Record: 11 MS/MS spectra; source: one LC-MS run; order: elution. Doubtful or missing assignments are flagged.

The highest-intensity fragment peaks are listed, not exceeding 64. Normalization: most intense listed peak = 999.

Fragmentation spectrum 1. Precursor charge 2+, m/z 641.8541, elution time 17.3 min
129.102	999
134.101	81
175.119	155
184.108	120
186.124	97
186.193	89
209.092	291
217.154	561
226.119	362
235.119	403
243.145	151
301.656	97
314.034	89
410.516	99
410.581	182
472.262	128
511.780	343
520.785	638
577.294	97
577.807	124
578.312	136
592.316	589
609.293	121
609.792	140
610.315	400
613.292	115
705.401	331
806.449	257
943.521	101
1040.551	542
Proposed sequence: NKPHTPFRASK
Confidence: probable
Other possibilities: none
Mods: none; Calculated monoisotopic mass: 1281.6942 Da; Share of listed intensity explained: 51%; Neutral mass: 1281.694 Da; Residues the ladder does not order: N1-K2, P6-K11
Peak identities: {"y(1)-H2O": 129.102, "b(2)-NH3": 226.119, "b(2)": 243.145, "y(8) 2+": 472.262, "y(9)-H2O 2+": 511.780, "y(9) 2+": 520.785, "b(5)": 578.312, "y(6)": 705.401, "y(7)": 806.449, "y(8)": 943.521, "y(9)": 1040.551}

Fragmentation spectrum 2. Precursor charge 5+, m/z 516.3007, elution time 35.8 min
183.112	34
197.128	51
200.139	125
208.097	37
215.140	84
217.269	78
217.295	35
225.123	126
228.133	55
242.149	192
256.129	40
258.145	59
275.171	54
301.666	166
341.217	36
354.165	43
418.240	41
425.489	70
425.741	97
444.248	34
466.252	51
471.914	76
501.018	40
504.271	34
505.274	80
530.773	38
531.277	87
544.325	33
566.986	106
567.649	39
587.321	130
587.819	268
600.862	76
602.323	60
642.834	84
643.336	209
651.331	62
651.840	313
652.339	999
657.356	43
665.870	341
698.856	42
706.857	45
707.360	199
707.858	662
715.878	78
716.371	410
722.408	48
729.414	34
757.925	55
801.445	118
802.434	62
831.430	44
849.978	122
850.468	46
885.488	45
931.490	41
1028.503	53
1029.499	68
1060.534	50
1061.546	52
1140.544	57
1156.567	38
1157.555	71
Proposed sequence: NLNKPIKAPSALPPRLQHPSSGVR
Confidence: probable
Other possibilities: none
Mods: none; Calculated monoisotopic mass: 2576.4663 Da; Share of listed intensity explained: 21%; Neutral mass: 2576.467 Da; Residues the ladder does not order: N1-L2, N3-K7, P13-H18, S21-R24
Peak identities: {"a(2)": 200.139, "b(2)": 228.133, "int. APS": 256.129, "y(6) 2+": 301.666, "y(4)": 418.240, "y(12) 3+": 444.248, "y(5)": 505.274, "y(16) 3+": 566.986, "y(6)": 602.323, "y(12)-NH3 2+": 657.356, "y(12) 2+": 665.870, "y(13) 2+": 722.408, "int. PPRLQH": 729.414, "y(14) 2+": 757.925, "y(15) 2+": 801.445, "y(16) 2+": 849.978, "y(17) 2+": 885.488}

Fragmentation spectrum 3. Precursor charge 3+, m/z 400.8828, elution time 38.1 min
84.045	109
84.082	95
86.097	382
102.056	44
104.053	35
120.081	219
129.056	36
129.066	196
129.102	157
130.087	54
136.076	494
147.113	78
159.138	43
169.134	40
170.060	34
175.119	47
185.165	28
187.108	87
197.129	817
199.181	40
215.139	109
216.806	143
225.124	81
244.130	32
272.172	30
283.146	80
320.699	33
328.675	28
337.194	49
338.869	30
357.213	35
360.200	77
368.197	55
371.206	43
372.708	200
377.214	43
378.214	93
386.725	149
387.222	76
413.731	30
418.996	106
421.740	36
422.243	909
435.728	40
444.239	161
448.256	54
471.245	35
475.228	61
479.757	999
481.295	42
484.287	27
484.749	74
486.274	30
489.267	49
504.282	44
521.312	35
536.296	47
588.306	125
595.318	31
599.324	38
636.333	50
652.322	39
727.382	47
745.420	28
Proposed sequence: EIDVRIDRNA
Confidence: uncertain
Other possibilities: EIDVRLDRNA [uncertain]
Neutral mass: 1199.627 Da
Peak identities (best match): {"E-H2O immonium": 84.045, "L/I immonium": 86.097, "a(1)": 102.056, "a(2)": 215.139, "b(2)-H2O": 225.124, "y(3)": 360.200, "int. DVR": 371.206, "y(6) 2+": 372.708, "y(7)-NH3 2+": 413.731, "y(7) 2+": 422.243, "y(8)-NH3 2+": 471.245, "y(4)": 475.228, "y(8) 2+": 479.757, "int. IDVR": 484.287, "y(9) 2+": 536.296, "y(5)": 588.306, "b(5)-H2O": 595.318, "y(6)-NH3": 727.382}

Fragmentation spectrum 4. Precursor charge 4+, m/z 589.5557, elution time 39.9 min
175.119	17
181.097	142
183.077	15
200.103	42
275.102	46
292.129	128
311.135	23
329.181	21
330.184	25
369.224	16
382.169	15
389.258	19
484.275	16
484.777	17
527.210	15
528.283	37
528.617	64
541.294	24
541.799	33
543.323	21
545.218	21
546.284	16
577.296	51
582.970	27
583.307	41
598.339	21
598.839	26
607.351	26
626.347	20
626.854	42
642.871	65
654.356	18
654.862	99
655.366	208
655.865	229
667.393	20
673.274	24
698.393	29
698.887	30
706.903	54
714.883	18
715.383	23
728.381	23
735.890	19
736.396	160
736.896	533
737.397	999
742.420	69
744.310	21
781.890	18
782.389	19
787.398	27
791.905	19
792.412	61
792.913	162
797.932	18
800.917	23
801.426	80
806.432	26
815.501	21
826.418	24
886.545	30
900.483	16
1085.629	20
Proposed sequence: QSAEEQAQAQAQAQAAAEKLRK
Confidence: probable
Other possibilities: none
Mods: none; Calculated monoisotopic mass: 2354.1938 Da; Share of listed intensity explained: 11%; Neutral mass: 2354.194 Da; Residues the ladder does not order: Q1-E5, A13-Q14, A16-K22
Peak identities: {"b(5)-H2O": 527.210, "y(10) 2+": 543.323, "b(5)": 545.218, "y(11)-H2O 2+": 598.339, "y(11)-NH3 2+": 598.839, "y(11) 2+": 607.351, "y(12) 2+": 642.871, "b(6)": 673.274, "y(13)-NH3 2+": 698.393, "y(13) 2+": 706.903, "y(14) 2+": 742.420, "b(7)": 744.310, "y(15)-NH3 2+": 797.932, "y(7)": 815.501, "y(8)": 886.545, "y(10)": 1085.629}

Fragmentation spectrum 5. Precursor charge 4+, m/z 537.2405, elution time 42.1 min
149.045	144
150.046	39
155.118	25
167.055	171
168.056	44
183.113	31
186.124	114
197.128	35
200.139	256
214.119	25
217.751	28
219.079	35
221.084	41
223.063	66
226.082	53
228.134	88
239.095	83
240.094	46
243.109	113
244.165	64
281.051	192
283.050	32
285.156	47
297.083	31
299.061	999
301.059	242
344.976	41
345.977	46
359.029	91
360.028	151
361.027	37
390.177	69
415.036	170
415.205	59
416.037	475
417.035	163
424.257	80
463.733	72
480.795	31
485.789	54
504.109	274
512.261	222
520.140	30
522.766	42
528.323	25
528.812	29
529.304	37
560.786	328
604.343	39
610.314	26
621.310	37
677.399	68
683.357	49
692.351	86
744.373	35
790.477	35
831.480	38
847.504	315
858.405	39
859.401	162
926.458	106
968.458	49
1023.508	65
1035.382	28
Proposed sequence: AM[Oxidation]MSQSGHEYDPINYMKK
Confidence: uncertain
Other possibilities: AMM[Oxidation]SQSGHEYDPINYMKK [outside chance]
Neutral mass: 2144.933 Da
Peak identities (best match): {"b(2)": 219.079, "y(4) 2+": 285.156, "y(5)": 683.357}
Probably mixed in: NQFVPPPHAFGNQR [z=3] - b(2) 243.109, b(3) 390.177, y(5) 621.310, y(6) 692.351, y(8) 926.458, y(9) 1023.508

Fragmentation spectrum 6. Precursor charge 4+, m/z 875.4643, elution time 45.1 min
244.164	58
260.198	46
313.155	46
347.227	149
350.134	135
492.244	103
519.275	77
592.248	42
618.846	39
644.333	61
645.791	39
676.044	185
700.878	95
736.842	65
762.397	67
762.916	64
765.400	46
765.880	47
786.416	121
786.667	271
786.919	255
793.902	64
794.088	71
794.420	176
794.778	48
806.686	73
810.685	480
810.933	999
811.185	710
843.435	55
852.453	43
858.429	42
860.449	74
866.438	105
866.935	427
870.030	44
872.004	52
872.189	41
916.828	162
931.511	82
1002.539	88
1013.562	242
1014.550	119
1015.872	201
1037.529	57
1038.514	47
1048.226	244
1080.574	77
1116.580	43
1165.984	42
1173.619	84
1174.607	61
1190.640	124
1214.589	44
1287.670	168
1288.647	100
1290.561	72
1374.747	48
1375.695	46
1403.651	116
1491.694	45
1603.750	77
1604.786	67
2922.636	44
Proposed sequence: SATPPPAEPASLPQEPPKPRVDAKPEVQSQPPR
Confidence: probable
Other possibilities: none
Mods: none; Calculated monoisotopic mass: 3497.8267 Da; Share of listed intensity explained: 50%; Neutral mass: 3497.828 Da; Residues the ladder does not order: S1-T3, P6-E8, P9-L12, P13-E15, P16-K18, P19-D22, A23-K24, P25-R33
Peak identities: {"int. PPPAE": 492.244, "y(9) 2+": 519.275, "y(11) 2+": 618.846, "y(18) 3+": 676.044, "y(21) 3+": 794.088, "y(7)-NH3": 794.420, "y(30) 4+": 810.685, "y(30) 4+ M+1": 810.933, "y(30) 4+ M+2": 811.185, "y(15) 2+": 852.453, "y(25) 3+": 916.828, "y(18) 2+": 1013.562, "y(28) 3+": 1015.872, "y(9)": 1037.529, "y(29) 3+": 1048.226, "y(30) 3+": 1080.574, "y(21) 2+": 1190.640, "y(25) 2+": 1374.747}

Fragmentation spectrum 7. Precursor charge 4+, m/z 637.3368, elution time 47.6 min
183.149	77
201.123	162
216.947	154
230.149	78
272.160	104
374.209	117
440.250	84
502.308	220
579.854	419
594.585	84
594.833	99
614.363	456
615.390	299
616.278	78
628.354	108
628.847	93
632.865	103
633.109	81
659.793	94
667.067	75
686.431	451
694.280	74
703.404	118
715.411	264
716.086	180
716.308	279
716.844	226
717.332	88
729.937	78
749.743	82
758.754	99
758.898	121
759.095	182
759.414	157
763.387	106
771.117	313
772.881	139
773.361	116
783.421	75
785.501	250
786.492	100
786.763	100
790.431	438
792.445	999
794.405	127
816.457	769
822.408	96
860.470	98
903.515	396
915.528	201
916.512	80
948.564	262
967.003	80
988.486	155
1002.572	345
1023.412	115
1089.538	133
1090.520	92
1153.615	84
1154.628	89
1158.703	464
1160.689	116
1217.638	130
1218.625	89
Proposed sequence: LSNADIHGVHSENGLVLSEELGKK
Confidence: probable
Other possibilities: none
Mods: none; Calculated monoisotopic mass: 2545.3136 Da; Share of listed intensity explained: 15%; Neutral mass: 2545.318 Da; Residues the ladder does not order: L1-S2, N3-I6, H7-L15, E19-K24
Peak identities: {"b(2)": 201.123, "y(6)": 703.404, "b(15) 2+": 772.881, "y(7)": 790.431, "b(16) 2+": 822.408, "y(8)": 903.515, "y(18) 2+": 967.003, "y(9)": 1002.572}

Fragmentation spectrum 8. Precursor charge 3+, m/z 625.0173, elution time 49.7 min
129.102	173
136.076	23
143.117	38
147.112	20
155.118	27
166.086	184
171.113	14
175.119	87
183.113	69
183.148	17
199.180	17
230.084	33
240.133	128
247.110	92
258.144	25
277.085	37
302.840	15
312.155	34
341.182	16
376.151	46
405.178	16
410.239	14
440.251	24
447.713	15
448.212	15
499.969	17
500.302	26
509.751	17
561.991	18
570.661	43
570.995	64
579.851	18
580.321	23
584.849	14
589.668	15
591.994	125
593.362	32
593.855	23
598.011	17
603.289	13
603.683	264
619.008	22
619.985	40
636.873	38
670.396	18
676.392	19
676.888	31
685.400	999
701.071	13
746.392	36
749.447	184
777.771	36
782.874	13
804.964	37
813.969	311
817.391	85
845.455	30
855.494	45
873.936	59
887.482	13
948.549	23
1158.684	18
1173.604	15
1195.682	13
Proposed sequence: VM[Oxidation]EKPSPLLVGREFVR
Confidence: probable
Other possibilities: none
Mods: oxidation on M2; Calculated monoisotopic mass: 1872.0291 Da; Share of listed intensity explained: 69%; Neutral mass: 1872.030 Da; Residues the ladder does not order: P7-V15
Peak identities: {"y(1)": 175.119, "b(2)-CH4SO": 183.113, "int. EK-H2O": 240.133, "b(2)": 247.110, "int. EK": 258.144, "int. M[Oxidation]E": 277.085, "b(3)-CH4SO": 312.155, "b(3)": 376.151, "int. M[Oxidation]EK": 405.178, "int. KPSP": 410.239, "b(4)-CH4SO": 440.251, "y(13) 3+": 499.969, "y(13) 3+ M+1": 500.302, "y(10)-NH3 2+": 584.849, "y(15) 3+": 591.994, "y(10) 2+": 593.362, "p-CH4SO 3+": 603.683, "p-H2O 3+": 619.008, "y(11) 2+": 636.873, "y(12)-H2O 2+": 676.392, "y(12)-NH3 2+": 676.888, "y(12) 2+": 685.400, "y(6)-NH3": 746.392, "y(13) 2+": 749.447, "y(14)-H2O 2+": 804.964, "y(14) 2+": 813.969, "y(7)-NH3": 845.455, "y(15) 2+": 887.482}

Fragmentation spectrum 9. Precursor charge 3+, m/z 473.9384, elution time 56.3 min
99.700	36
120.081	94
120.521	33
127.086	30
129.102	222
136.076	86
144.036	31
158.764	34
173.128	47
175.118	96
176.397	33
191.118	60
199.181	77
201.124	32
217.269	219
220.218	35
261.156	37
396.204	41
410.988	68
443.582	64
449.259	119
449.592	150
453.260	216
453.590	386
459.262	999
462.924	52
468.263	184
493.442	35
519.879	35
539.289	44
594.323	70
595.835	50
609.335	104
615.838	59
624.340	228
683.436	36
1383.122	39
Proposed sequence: no peptide assigned
Neutral mass: 1418.793 Da

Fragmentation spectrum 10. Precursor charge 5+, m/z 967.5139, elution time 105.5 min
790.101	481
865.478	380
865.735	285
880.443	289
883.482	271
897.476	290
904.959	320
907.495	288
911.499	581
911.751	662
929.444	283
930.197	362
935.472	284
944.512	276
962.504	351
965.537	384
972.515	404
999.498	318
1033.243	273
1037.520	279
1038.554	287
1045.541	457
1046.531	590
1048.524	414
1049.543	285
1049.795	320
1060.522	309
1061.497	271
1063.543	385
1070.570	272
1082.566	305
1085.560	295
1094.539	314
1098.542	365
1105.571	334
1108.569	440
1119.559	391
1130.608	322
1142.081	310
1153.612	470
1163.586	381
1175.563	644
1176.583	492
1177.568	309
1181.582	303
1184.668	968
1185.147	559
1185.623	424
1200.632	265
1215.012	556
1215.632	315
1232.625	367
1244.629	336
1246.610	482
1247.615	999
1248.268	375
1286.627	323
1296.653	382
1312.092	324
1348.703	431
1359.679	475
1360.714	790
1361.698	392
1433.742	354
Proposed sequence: not identified
Neutral mass: 4832.533 Da

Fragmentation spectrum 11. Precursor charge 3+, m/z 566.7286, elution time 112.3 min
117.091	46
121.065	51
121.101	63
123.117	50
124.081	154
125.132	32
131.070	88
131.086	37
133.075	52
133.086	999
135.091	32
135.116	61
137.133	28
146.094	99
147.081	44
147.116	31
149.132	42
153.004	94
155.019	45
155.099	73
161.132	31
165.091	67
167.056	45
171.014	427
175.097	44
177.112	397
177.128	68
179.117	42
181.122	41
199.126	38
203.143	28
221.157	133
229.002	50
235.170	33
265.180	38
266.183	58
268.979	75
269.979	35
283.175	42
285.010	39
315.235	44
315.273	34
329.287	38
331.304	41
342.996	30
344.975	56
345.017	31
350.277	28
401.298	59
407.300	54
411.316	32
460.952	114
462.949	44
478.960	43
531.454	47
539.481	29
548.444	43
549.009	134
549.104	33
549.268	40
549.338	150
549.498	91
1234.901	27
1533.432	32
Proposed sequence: unassigned
Neutral mass: 1697.164 Da

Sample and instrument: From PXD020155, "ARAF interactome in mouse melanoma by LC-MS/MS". The specimen is from Mus musculus. Conditions of this sample: strain: NRAS-mutated mouse melanoma cells; material: cultured melanoma cells; medium: HAM F-12 with 10% fetal bovine serum; extract: anti-ARAF immunoprecipitation, on-bead tryptic digest. Digestion protease: trypsin. Instrument and fragmentation method: Q Exactive HF-X, HCD.